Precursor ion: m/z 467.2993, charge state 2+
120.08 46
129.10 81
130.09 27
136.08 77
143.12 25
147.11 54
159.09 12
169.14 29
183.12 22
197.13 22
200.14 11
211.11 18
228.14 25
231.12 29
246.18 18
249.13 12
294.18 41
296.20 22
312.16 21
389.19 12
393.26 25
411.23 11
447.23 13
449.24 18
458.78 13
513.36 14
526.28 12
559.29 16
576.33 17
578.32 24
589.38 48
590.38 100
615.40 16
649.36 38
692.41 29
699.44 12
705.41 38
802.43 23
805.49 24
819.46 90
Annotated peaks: immonium F (120.08), y(1)-NH3 (130.09), y(1) (147.11), y(2) (246.18), b(3)-NH3 (296.20), b(4)-NH3 (411.23), prec-NH3++ (458.78), y(6) (692.41), y(7) (805.49)
Candidates:
#1 KLADFIVK, confident, 99%
Modifications: none | Share of listed intensity explained: 21% | Bonds covered: 4 of 7 | Residues the ladder does not order: A3-I6

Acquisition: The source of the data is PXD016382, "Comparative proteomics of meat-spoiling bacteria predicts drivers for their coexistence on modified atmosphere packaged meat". Experimental condition: material: bacterial cells; medium: meat simulation medium; time: exponential growth phase. Digestion of the proteins employed trypsin. Acquisition: HCD on Q Exactive HF-X.